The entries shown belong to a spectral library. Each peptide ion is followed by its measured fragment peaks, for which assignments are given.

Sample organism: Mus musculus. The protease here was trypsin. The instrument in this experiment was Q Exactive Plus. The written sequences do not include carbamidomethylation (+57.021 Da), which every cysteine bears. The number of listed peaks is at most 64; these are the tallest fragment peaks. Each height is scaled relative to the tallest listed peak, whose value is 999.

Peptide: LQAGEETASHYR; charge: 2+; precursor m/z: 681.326
```text
- 97.449, 16
- 101.071, 29 Imm-Q
- 102.055, 24 Imm-E
- 110.072, 19 Imm-H
- 129.066, 29 int(AG)
- 129.102, 23
- 131.118, 445
- 136.076, 21 Imm-Y
- 147.113, 11
- 155.082, 12
- 172.109, 27 int(QA-CO)
- 175.119, 99 y1
- 183.077, 19
- 187.071, 48 int(GE)
- 197.129, 21
- 200.103, 30 int(QA)
- 208.097, 53
- 214.155, 42 a2
- 225.123, 227 b2-NH3
- 242.150, 629 b2
- 258.109, 27 int(AGE)
- 313.187, 103 b3
- 316.114, 20 int(GEE)
- 338.182, 81 y2
- 369.140, 29
- 403.231, 10
- 475.241, 55 y3
- 560.754, 49 y10++
- 562.274, 132 y4
- 607.768, 12
- 615.779, 31 y11-H2O++
- 616.275, 95
- 633.311, 119 y5
- 663.808, 53
- 734.358, 236 y6
- 845.389, 38 y7-H2O
- 863.399, 235 y7
- 992.441, 82 y8
- 1031.456, 23 y9-H2O
- 1049.464, 381 y9
- 1102.491, 45 y10-H2O
- 1103.488, 69
- 1120.502, 999 y10
- 1231.533, 60 y11-NH3
- 1248.551, 12 y11
```
Reliability: almost certain

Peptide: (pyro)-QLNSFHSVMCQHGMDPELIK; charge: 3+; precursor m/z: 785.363
```text
- 197.128, 85 a2
- 203.103, 54
- 225.098, 67 int(HS)
- 225.123, 75 b2
- 227.102, 247 int(PE)
- 235.119, 129
- 242.113, 118
- 253.130, 439
- 260.125, 96
- 260.197, 292 y2
- 339.167, 187 b3
- 340.188, 361 int(PEL)
- 345.214, 123
- 373.210, 76
- 373.281, 145 y3
- 381.175, 61
- 398.205, 75 a4
- 408.188, 292 b4-H2O
- 425.276, 66
- 426.200, 200 b4
- 441.154, 138 int(HGMD)
- 453.272, 98 int(PELI)
- 520.265, 98 y9++
- 555.259, 59 b5-H2O
- 592.223, 62
- 599.376, 999 y5
- 643.275, 93
- 682.334, 119 a6
- 710.328, 260 b6
- 712.815, 87
- 726.810, 80 b12++
- 755.321, 136 b13++
- 756.338, 75
- 779.352, 98
- 780.345, 100
- 797.356, 201 b7
- 822.883, 90 y14++
- 845.446, 57 y7
- 860.283, 72
- 869.342, 83
- 878.355, 537 b15++
- 891.411, 101 y15++
- 896.426, 183 b8
- 902.465, 407 y8
- 959.355, 57
- 977.403, 59
- 983.391, 112
- 991.403, 245 b17++
- 991.904, 330 b17++ iso1
- 1027.467, 221 b9
- 1039.526, 186 y9
- 1046.386, 186
- 1047.943, 73 b18++
- 1048.432, 99
- 1048.951, 79
- 1082.459, 136
- 1100.471, 115
- 1181.532, 71
- 1183.446, 132
- 1187.498, 112 b10
- 1199.524, 77
- 1272.475, 55
- 1315.556, 210 b11
- 1755.718, 104 b15
```
Reliability: almost certain

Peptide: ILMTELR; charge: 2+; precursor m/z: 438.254
```text
- 69.071, 15
- 70.066, 107
- 72.081, 43
- 74.061, 15 Imm-T
- 84.045, 37 Imm-E-H2O
- 84.081, 50
- 86.097, 999 Imm-L/I
- 101.071, 30
- 102.055, 34 Imm-E
- 104.053, 29 Imm-M
- 110.071, 43
- 120.081, 43
- 129.102, 84
- 130.086, 34
- 136.075, 43
- 141.102, 14
- 143.118, 38
- 147.113, 72
- 159.091, 30
- 169.134, 11
- 171.113, 28
- 173.092, 24
- 173.129, 11
- 175.119, 57 y1
- 199.180, 417 a2
- 201.123, 12
- 215.139, 10
- 217.136, 13
- 226.119, 11
- 227.175, 105 b2
- 272.159, 57
- 278.153, 58
- 279.648, 10
- 288.202, 49 y2
- 322.188, 14
- 324.690, 12
- 371.229, 34
- 377.222, 35
- 389.179, 18
- 432.250, 11
- 464.244, 32
- 476.289, 16
- 518.293, 51 y4
- 546.280, 16
- 547.328, 11
- 558.287, 34
- 631.326, 16 y5-H2O
- 632.317, 12
- 636.317, 10
- 648.372, 112
- 649.329, 159 y5
- 761.458, 11
- 762.414, 46 y6
```
Reliability: almost certain

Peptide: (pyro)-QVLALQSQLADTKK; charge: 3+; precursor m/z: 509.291
```text
- 110.071, 380
- 120.081, 460
- 128.107, 394
- 129.102, 742 y1-H2O
- 130.086, 266 y1-NH3
- 131.118, 203
- 136.076, 334
- 137.009, 347
- 147.113, 392 y1
- 157.133, 442
- 159.091, 767
- 167.154, 435
- 173.128, 568
- 175.119, 490
- 183.113, 475 a2
- 185.092, 199
- 185.128, 357
- 195.149, 280
- 197.128, 157
- 201.123, 602
- 212.103, 249
- 216.098, 149
- 223.143, 237
- 242.149, 275
- 244.166, 374
- 245.077, 158
- 255.117, 167
- 260.140, 170
- 263.139, 999
- 272.174, 186
- 288.134, 175
- 288.202, 214
- 311.171, 239
- 324.191, 677 b3
- 359.238, 241
- 376.255, 344 y3
- 389.253, 196
- 408.173, 144
- 491.282, 249 y4
- 500.280, 175
- 500.772, 231 y9-H2O++
- 517.308, 689
- 546.321, 321
- 560.248, 234
- 562.320, 411 y5
- 580.293, 241
- 601.843, 144 y11++
- 630.391, 986
- 659.411, 199
- 673.335, 162
- 675.406, 257 y6
- 692.372, 156
- 693.378, 202
- 703.338, 196
- 735.345, 180
- 793.420, 236
- 794.422, 606
- 816.474, 930
- 881.532, 304
- 890.491, 716 y8
- 917.519, 333
- 919.507, 372
- 920.499, 216
- 1018.554, 161 y9
```
Reliability: almost certain

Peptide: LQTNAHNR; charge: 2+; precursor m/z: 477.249
```text
- 70.066, 132
- 74.061, 113 Imm-T
- 84.045, 91 Imm-Q-NH3
- 84.082, 265
- 86.097, 999 Imm-L/I
- 97.450, 328
- 110.072, 99 Imm-H
- 112.087, 113 Imm-R-NH3
- 129.103, 297
- 131.118, 383
- 175.119, 165 y1
- 225.124, 99 b2-NH3
- 242.150, 141 b2
- 289.162, 83 y2
- 426.221, 129 y3
- 611.303, 131 y5
- 712.350, 695 y6
```
Reliability: almost certain